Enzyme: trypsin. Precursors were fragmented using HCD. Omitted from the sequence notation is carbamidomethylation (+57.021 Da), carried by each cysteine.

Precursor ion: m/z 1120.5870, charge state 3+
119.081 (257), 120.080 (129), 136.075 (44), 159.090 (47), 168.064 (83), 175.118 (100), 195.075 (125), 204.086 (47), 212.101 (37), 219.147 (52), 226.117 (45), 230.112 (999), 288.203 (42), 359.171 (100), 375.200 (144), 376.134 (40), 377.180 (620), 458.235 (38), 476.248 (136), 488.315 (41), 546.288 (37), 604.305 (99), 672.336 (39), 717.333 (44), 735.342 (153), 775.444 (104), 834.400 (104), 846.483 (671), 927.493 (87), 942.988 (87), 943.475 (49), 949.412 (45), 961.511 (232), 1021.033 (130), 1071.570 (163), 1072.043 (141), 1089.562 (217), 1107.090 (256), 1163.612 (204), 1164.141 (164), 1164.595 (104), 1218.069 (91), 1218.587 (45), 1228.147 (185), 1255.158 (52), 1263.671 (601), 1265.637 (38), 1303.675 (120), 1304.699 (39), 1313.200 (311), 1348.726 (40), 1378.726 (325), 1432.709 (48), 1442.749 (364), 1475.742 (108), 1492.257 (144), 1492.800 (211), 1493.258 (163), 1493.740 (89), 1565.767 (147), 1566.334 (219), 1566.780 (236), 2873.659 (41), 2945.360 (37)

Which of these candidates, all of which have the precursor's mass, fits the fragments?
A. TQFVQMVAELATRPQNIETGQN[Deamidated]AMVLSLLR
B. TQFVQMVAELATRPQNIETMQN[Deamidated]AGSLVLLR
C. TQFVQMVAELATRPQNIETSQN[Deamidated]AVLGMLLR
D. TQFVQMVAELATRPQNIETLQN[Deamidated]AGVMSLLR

Select D (TQFVQMVAELATRPQNIETLQN[Deamidated]AGVMSLLR). In terms of matched b and y ions, the counts are 19 for A, 18 for B, 18 for C and 23 for D.

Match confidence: 99%
Explained peaks: 120.08 (Imm-F); 175.12 (y1); 212.10 (b2-H2O); 226.12 (int(PQ)); 230.11 (b2); 288.20 (y2); 359.17 (b3-H2O); 375.20 (int(QFV)); 377.18 (b3); 458.24 (b4-H2O); 476.25 (b4); 488.32 (y4); 604.31 (b5); 717.33 (b6-H2O); 735.34 (b6); 775.44 (y7); 846.48 (y8); 942.99 (y17++); 961.51 (y9); 1021.03 (y18++); 1071.57 (y19++); 1089.56 (y10); 1107.09 (y20++); 1163.61 (y21++); 1228.15 (y22++); 1255.16 (y23-NH3++); 1263.67 (y23++); 1304.70 (y24-NH3++); 1313.20 (y24++); 1378.73 (y25++); 1442.75 (y26++); 1475.74 (b13)